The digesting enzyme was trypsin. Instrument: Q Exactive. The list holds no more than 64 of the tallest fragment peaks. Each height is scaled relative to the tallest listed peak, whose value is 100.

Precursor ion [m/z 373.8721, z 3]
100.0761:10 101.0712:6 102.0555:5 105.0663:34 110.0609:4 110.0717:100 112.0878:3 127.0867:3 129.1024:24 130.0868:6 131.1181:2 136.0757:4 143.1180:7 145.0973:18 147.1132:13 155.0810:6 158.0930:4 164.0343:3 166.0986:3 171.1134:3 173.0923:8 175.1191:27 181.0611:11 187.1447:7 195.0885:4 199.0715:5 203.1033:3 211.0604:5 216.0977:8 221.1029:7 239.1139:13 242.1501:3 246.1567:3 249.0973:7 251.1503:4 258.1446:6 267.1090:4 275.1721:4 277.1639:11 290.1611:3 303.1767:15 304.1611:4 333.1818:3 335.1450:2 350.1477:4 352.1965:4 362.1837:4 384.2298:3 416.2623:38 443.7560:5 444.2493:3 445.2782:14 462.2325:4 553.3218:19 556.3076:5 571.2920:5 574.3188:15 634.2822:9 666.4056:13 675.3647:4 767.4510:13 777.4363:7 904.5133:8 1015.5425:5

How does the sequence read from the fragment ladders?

Precursor at m/z 373.8721 and 3+, hence neutral mass 1118.594 Da.

y series read C-terminus first; origin at water plus a proton (19.018):
y1 175.1191: +156.1013 = R
y2 303.1767: +128.0576 = Q
y3 416.2623: +113.0856 = L/I
y4 553.3218: +137.0595 = H
y5 666.4056: +113.0838 = L/I
y6 767.4510: +101.0454 = T
y7 904.5133: +137.0623 = H
Subtracting the last y ion from MH+: 215.09 = a gap that fits N + T, or Q + S (order open)

Together the steps give <215.09>HTLHLQR, with each open stretch written as its mass. Mass does not tell L from I, so L stands for either.

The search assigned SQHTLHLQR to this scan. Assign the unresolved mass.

- SQ: calculated 215.091, observed 215.09
The whole peptide comes to 1118.594 Da, against 1118.594 measured.

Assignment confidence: confident
Fragment ions:
- imm(Q), 101.0712
- imm(H), 110.0717
- imm(R-NH3), 112.0878
- y1-NH3+, 158.0930
- y1+, 175.1191
- b2-NH3+, 199.0715
- b2+, 216.0977
- int(HT-H2O), 221.1029
- int(HT), 239.1139
- int(LQ), 242.1501
- int(LH), 251.1503
- y4++, 277.1639
- y2+, 303.1767
- b3-H2O+, 335.1450
- int(HTL), 352.1965
- y6++, 384.2298
- y3+, 416.2623
- y7-H2O++, 443.7560
- y7-NH3++, 444.2493
- y4+, 553.3218
- y5+, 666.4056
- y6+, 767.4510
- y7+, 904.5133
- y8-NH3+, 1015.5425